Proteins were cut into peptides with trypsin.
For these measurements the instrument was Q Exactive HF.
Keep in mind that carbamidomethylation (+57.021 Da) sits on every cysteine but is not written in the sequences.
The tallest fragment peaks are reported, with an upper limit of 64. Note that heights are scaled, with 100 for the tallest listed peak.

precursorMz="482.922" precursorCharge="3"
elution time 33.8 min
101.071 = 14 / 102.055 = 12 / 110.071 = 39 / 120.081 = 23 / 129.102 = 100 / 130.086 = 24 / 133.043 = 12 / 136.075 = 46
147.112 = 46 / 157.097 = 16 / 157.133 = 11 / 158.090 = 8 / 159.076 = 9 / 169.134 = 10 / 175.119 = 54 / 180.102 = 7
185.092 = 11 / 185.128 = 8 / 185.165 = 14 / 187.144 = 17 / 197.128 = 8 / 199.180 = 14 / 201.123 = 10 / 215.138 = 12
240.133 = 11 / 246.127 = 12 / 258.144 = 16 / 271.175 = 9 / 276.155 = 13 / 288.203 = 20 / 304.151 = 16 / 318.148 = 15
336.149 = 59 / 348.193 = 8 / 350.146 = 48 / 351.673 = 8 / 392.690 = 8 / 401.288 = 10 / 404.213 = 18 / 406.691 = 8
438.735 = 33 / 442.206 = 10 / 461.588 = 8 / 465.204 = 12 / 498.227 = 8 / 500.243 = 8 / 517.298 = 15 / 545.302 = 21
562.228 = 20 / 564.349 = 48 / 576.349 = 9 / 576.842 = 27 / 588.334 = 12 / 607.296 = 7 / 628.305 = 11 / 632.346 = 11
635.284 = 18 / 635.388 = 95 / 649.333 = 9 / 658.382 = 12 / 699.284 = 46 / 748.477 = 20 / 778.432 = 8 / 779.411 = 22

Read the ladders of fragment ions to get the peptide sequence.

Precursor m/z 482.922 at 3+ works out to 1445.744 Da neutral mass.

Reading the y ions from the C-terminus, with water plus a proton (19.018) as the start:
y1 175.119: +156.101 = R
y2 288.203: +113.084 = L/I
y3 401.288: +113.085 = L/I
y4 564.349: +163.061 = Y
y5 635.388: +71.039 = A
y6 748.477: +113.089 = L/I
Last y ion to MH+: 698.27 = residues left unassigned

b ions read from the N-terminal end; the starting point is a proton (1.007):
b(n) 562.228: +561.221 = residues left unassigned
b(n) 699.284: +137.056 = H

From these steps alone: <561.221>HLAYLLR. Leu and Ile weigh the same, so both are written L.

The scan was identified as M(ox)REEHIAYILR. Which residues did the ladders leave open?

561.221 = M(ox)REE (calculated 561.222)
Total: 1445.745 Da calculated, 1445.744 Da from the precursor.

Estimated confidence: 0.99
Peak labels: 102.055 = imm(E); 110.071 = imm(H); 136.075 = imm(Y); 158.090 = y1-NH3; 175.119 = y1; 271.175 = y2-NH3; 288.203 = y2; 348.193 = internal IAY; 350.146 = b5(2+); 401.288 = y3; 406.691 = b6(2+); 442.206 = b7(2+); 461.588 = p-CH4SO(3+); 498.227 = b4-CH4SO; 562.228 = b4; 564.349 = y4; 628.305 = b10-NH3(2+); 635.388 = y5; 699.284 = b5; 748.477 = y6